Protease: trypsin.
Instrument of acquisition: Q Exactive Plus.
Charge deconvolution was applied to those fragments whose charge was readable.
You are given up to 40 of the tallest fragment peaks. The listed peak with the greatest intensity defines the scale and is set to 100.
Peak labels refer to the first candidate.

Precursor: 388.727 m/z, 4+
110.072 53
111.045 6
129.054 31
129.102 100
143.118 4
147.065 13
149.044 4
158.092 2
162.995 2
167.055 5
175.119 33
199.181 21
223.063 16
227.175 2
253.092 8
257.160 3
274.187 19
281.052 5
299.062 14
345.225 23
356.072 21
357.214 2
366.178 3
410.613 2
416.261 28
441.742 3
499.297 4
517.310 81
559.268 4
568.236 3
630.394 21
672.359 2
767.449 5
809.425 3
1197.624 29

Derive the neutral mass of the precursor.
The m/z less the proton mass (1.00728), all multiplied by 4, is 1550.879 Da.

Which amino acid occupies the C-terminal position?
The residue is arginine (R).

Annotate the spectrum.
110.072 is imm. H, 158.092 is y1-NH3, 175.119 is y1, 199.181 is a2, 227.175 is b2, 253.092 is int(DH), 257.160 is y2-NH3, 274.187 is y2, 345.225 is y3, 357.214 is int(LKD), 366.178 is int(LDH), 416.261 is y4, 441.742 is y8 2+, 499.297 is y5-H2O, 517.310 is y5, 630.394 is y6, 767.449 is y7, 1197.624 is y11

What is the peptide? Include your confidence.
{"LLKDSLDHITAAVR": 0.99}

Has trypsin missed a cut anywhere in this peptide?
The count is 1, after K3.

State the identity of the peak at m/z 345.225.
mz=345.225; ion=y3; description=the last 3 residues (AVR), charge 1+

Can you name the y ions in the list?
y1, y2, y3, y4, y5, y6, y7, y8 and y11.

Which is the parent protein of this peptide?
Putative anaerobic ribonucleoside-triphosphate reductase (NVIE_020280, A0A060HM85), residues 410 to 423.